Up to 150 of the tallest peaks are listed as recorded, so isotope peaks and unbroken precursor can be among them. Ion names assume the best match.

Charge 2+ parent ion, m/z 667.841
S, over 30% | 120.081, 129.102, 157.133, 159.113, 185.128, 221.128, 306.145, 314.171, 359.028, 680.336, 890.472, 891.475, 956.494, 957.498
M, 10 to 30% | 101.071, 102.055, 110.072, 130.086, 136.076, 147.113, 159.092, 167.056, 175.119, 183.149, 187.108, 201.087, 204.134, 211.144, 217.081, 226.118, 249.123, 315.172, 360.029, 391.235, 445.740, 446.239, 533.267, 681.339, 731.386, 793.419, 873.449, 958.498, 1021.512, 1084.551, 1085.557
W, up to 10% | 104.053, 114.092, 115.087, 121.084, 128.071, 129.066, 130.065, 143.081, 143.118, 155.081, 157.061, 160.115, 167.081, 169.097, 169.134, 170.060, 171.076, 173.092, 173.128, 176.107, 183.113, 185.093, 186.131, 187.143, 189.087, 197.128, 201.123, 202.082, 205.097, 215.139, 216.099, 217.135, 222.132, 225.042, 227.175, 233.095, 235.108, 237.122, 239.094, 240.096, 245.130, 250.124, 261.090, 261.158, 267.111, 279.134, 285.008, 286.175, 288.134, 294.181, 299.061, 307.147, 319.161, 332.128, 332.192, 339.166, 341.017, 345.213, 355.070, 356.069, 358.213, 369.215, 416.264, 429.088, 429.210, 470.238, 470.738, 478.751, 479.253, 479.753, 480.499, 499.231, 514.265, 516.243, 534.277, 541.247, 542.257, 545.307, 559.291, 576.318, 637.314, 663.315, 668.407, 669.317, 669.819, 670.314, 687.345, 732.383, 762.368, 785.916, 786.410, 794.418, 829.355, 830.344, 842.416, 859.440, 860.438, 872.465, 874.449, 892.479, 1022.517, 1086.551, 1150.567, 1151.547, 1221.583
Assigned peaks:
147.113 → y1 +K
204.134 → y2 +G
332.192 → y3 +Q
446.239 → y4 +N
533.267 → y5 +S
680.336 → y6 +F
793.419 → y7 +L
890.472 → y8 +P
445.740 → y8++
1021.512 → y9 +M
1221.583 → y11 +AE
185.128 → b2 +LA
314.171 → b3 +E
129.102 → y1-H2O
130.086 → y1-NH3
187.108 → y2-NH3
429.210 → y4-NH3
516.243 → y5-NH3
663.315 → y6-NH3
872.465 → y8-H2O
873.449 → y8-NH3
157.133 → a2
286.175 → a3
173.092 → internal-AE-CO
183.149 → internal-PL-CO
201.087 → internal-AE
202.082 → internal-SN
211.144 → internal-PL
233.095 → internal-EM-CO
235.108 → internal-FS
261.090 → internal-EM
261.158 → internal-LF
332.128 → internal-AEM
358.213 → internal-PLF
559.291 → internal-PLFSN
687.345 → internal-PLFSNQ
101.071 → imm(Q)
102.055 → imm(E)
104.053 → imm(M)
120.081 → imm(F)
121.084 → imm(F) iso1
186.131 → b2 iso1
315.172 → b3 iso1
681.339 → y6 iso1
794.418 → y7 iso1
874.449 → y8-NH3 iso1
891.475 → y8 iso1
892.479 → y8 iso2
1022.517 → y9 iso1
Top hit: LAEMPLFSNQGK (0.99)
Elemental formula: C59H95N15O18S
Theoretical neutral mass: 1333.6700 Da
Matched intensity: 49%
Cleavages seen: 11 of 11
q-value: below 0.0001

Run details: Source species: Drosophila melanogaster. Digestion of the proteins employed trypsin. The mass spectrometer used was Q Exactive, with HCD as the fragmentation method.